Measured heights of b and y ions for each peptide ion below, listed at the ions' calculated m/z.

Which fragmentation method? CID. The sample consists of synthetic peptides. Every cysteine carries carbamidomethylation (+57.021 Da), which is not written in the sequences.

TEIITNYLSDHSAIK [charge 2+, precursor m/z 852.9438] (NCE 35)
331.234 2 y3
344.182 7 b3
379.196 2 y7++
418.266 7 y4
457.266 6 b4
517.269 3 y9++
555.325 11 y5
558.313 11 b5
574.291 8 y10++
644.314 3 b11++
670.352 10 y6
672.356 6 b6
681.357 19 y12++
723.349 9 b13++
737.899 29 y13++
757.384 19 y7
802.420 1 y14++
835.420 100 b7
870.468 20 y8
948.504 3 b8
1033.531 19 y9
1035.536 6 b9
1147.574 23 y10
1150.563 4 b10
1248.622 31 y11
1287.622 6 b11
1361.706 8 y12
1374.654 2 b12
1445.691 8 b13
1474.790 4 y13
1558.775 20 b14

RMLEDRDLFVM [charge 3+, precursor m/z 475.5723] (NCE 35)
144.578 1 b2++
150.058 10 y1
201.120 1 b3++
249.127 7 y2
288.149 1 b2
323.155 1 b5++
396.195 4 y3
448.221 5 y7++
509.279 1 y4
515.261 4 b8++
530.276 1 b4
569.284 1 y9++
588.795 27 b9++
624.306 1 y5
634.804 4 y10++
638.329 100 b10++
645.302 1 b5
780.407 1 y6
801.404 1 b6
1029.515 1 b8

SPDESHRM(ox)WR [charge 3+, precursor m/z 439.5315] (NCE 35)
175.119 1 y1
181.103 1 y2++
185.092 9 b2
300.119 6 b3
327.130 1 b6++
332.671 6 y4++
361.198 2 y2
401.200 9 y5++
405.180 6 b7++
429.162 3 b4
444.716 7 y6++
478.698 1 b8++
508.234 2 y3
509.238 28 y7++
516.194 1 b5
566.751 100 y8++
571.738 3 b9++
615.278 44 y9++
653.253 1 b6
809.354 1 b7

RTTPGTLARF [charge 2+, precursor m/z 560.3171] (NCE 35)
166.086 1 y1
257.143 1 b5++
258.156 2 b2
304.182 1 y5++
307.666 1 b6++
322.187 2 y2
359.204 11 b3
364.208 2 b7++
381.219 3 y7++
393.224 2 y3
399.727 1 b8++
431.743 2 y8++
456.257 13 b4
477.778 100 b9++
506.309 2 y4
513.278 3 b5
607.356 2 y5
614.326 12 b6
664.378 3 y6
727.410 20 b7
761.430 21 y7
798.447 24 b8
862.478 13 y8
954.548 1 b9
963.526 25 y9

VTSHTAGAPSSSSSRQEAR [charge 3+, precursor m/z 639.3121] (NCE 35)
201.123 1 b2
246.156 16 y2
252.132 1 y4++
327.664 1 b7++
363.182 1 b8++
375.199 1 y3
411.709 2 b9++
417.215 2 y7++
425.214 7 b4
460.731 1 y8++
503.257 1 y4
504.247 1 y9++
526.262 19 b5
585.773 2 b13++
596.289 26 y11++
597.299 13 b6
629.289 4 b14++
631.808 9 y12++
654.321 3 b7
660.319 61 y13++
695.837 98 y14++
707.339 6 b15++
725.358 6 b8
746.361 100 y15++
746.390 100 y6
814.890 11 y16++
822.410 3 b9
833.422 1 y7
835.890 27 b17++
858.406 26 y17++
871.409 3 b18++
908.930 1 y18++
1007.486 1 y9
1083.506 1 b12
1262.608 1 y12

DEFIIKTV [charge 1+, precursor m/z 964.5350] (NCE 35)
347.229 18 y3
392.145 64 b3
460.313 16 y4
505.229 86 b4
573.397 7 y5
618.313 53 b5
720.465 13 y6
746.408 7 b6
847.456 100 b7
849.508 21 y7

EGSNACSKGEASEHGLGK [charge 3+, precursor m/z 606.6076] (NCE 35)
187.071 3 b2
187.624 1 y4++
204.134 6 y2
256.153 11 y5++
274.103 1 b3
317.218 3 y3
320.674 2 y6++
364.190 18 y7++
374.240 21 y4
388.146 1 b4
399.709 39 y8++
417.674 1 b8++
446.185 1 b9++
459.183 4 b5
464.230 5 y9++
492.741 42 y10++
510.706 7 b10++
511.299 31 y5
546.225 4 b11++
556.788 13 y11++
619.214 1 b6
640.341 15 y6
654.262 3 b13++
680.320 100 y13++
715.838 62 y14++
722.792 6 b14++
727.373 40 y7
751.302 2 b15++
772.860 23 y15++
798.410 50 y8
807.844 10 b16++
816.376 25 y16++
834.341 2 b8
836.355 25 b17++
844.886 8 y17++
891.362 1 b9
927.453 3 y9
984.474 9 y10
1020.405 2 b10
1091.442 1 b11
1112.569 1 y11
1178.474 1 b12
1199.601 1 y12
1307.517 1 b13

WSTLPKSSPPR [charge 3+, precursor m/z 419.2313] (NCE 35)
136.589 1 y2++
175.119 5 y1
185.116 6 y3++
272.148 7 y5++
272.172 7 y2
274.119 14 b2
336.195 2 y6++
357.203 4 b6++
369.224 28 y3
375.166 3 b3
384.722 51 y7++
441.264 20 y8++
444.235 2 b8++
456.257 7 y4
488.250 2 b4
491.788 71 y9++
492.761 38 b9++
535.304 100 y10++
541.287 2 b10++
543.289 16 y5
585.303 1 b5
671.383 1 y6
713.398 2 b6
768.436 1 y7
881.520 1 y8
887.462 1 b8